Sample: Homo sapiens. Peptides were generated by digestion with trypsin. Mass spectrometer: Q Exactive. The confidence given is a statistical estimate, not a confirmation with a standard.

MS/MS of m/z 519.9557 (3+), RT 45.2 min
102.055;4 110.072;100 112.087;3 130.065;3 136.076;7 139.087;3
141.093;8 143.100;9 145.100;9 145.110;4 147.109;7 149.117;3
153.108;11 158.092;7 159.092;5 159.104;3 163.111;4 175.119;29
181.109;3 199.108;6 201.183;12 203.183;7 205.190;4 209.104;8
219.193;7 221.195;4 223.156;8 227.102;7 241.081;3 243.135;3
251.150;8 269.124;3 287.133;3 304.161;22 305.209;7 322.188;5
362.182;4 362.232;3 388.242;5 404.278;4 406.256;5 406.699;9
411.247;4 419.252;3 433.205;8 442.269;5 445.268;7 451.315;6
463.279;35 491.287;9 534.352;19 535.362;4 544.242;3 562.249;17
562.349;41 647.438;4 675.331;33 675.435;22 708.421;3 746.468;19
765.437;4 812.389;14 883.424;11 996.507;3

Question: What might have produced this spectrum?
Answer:
1. [iTRAQ8plex]-TGVLAHLEEER, probability 0.99

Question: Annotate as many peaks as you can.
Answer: {"y1": 175.119, "y2": 304.161, "y3": 433.205, "y4": 562.249, "y5": 675.331, "y6": 812.389, "y6^2+": 406.699, "y7": 883.424, "y8": 996.507, "b1": 406.256, "b2": 463.279, "b3": 562.349, "b4": 675.435, "b5": 746.468, "b6^2+": 442.269, "y1-17": 158.092, "y2-17": 287.133, "y4-18": 544.242, "b2-18": 445.268, "a3": 534.352, "a4": 647.438, "internal AH-28": 181.109, "internal AH": 209.104, "internal HL-28": 223.156, "internal LE": 243.135, "internal HL": 251.150, "internal LAH": 322.188, "imm. E": 102.055, "imm. H": 110.072, "imm. R-17": 112.087}

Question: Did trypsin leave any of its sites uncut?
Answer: None were missed.

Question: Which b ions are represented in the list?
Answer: b1, b2, b3, b4, b5 and b6.